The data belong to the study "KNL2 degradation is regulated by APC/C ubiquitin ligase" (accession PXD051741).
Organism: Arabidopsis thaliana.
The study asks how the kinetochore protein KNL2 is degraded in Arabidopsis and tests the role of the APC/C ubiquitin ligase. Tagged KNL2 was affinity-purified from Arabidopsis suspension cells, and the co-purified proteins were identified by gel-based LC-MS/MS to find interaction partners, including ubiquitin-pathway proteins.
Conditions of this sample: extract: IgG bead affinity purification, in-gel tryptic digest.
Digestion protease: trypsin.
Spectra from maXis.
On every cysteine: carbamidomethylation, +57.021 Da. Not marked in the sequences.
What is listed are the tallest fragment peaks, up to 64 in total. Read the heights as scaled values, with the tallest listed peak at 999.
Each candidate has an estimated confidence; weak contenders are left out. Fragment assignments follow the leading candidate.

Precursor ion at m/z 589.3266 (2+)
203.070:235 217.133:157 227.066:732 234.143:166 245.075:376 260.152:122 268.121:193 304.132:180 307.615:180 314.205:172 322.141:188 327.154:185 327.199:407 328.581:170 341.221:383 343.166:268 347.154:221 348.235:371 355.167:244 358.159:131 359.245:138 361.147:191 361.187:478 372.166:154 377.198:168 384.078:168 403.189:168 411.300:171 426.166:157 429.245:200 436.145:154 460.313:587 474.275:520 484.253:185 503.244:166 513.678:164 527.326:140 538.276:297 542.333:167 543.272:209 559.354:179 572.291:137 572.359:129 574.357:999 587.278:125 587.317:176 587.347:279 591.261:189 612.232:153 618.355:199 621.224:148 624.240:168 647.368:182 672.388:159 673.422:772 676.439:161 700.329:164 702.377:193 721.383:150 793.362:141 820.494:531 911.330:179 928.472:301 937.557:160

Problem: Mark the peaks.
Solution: 227.066: b2-H2O; 234.143: y2; 245.075: b2; 314.205: internal LLS; 358.159: b3; 361.187: internal FVN; 460.313: y4; 574.357: y5; 673.422: y6; 700.329: b6-H2O; 820.494: y7

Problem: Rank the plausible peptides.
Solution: EDLFVNLLSK
Estimated probability: 0.99

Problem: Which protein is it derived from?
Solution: NHL domain-containing protein (EMB1974, F4JD91), residues 718 to 727 (not unique: other genes encoding it, 5).

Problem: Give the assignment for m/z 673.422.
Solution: The ion y6 accounts for m/z 673.422: the last 6 residues (VNLLSK), charge 1+.